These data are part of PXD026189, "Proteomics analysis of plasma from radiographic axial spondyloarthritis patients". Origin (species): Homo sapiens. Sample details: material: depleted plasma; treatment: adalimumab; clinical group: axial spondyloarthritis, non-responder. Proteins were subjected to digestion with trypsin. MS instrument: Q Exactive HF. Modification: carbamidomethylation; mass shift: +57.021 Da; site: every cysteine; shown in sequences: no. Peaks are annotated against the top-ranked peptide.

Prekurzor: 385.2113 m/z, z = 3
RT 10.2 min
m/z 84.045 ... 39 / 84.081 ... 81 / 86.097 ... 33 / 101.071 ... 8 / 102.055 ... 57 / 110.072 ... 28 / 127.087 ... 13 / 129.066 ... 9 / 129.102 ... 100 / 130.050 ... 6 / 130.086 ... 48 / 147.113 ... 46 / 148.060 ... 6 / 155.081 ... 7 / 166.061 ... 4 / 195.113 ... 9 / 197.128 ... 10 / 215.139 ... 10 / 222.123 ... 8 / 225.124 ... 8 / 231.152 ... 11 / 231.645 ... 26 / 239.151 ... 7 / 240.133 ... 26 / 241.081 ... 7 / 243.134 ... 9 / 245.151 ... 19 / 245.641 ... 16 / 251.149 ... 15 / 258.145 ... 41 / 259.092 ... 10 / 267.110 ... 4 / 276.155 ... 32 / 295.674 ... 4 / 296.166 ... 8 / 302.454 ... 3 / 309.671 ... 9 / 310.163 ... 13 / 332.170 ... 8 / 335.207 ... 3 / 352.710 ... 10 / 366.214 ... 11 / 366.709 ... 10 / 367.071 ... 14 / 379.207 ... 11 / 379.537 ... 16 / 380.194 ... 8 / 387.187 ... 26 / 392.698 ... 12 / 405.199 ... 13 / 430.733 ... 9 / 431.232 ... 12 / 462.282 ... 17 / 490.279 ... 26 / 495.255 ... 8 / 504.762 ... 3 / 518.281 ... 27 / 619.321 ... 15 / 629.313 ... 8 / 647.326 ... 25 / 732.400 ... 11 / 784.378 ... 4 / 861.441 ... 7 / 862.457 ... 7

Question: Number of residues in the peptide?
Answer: It contains 9 residues.

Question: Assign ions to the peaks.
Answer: 147.113 is y1, 276.155 is y2, 405.199 is y3, 518.281 is y4, 647.326 is y5, 784.378 is y6, 392.698 is y6(2+), 129.102 is y1-H2O, 130.086 is y1-NH3, 258.145 is y2-H2O, 387.187 is y3-H2O, 629.313 is y5-H2O, 239.151 is b2-H2O, 240.133 is b2-NH3, 490.279 is b4-NH3, 245.151 is b4-H2O(2+), 245.641 is b4-NH3(2+), 619.321 is b5-NH3, 309.671 is b5-H2O(2+), 310.163 is b5-NH3(2+), 732.400 is b6-NH3, 366.214 is b6-H2O(2+), 366.709 is b6-NH3(2+), 861.441 is b7-NH3, 430.733 is b7-H2O(2+), 431.232 is b7-NH3(2+), 495.255 is b8-H2O(2+), 101.071 is a1, 379.207 is prec-H2O(3+), 379.537 is prec-NH3(3+), 215.139 is internal EL-CO, 225.124 is internal EL-H2O, 241.081 is internal Q(deam)E-H2O, 243.134 is internal EL, 251.149 is internal LH, 259.092 is internal Q(deam)E, 267.110 is internal HE, 380.194 is internal LHE, 84.045 is E-H2O immonium, 84.081 is K-NH3 immonium, 86.097 is L/I immonium, 102.055 is E immonium, 110.072 is H immonium

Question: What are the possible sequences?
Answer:
#1 QKLHELQ(deam)EK [almost certain, 99%]

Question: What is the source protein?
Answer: Apolipoprotein A-I (APOA1, P02647), residues 156 to 164.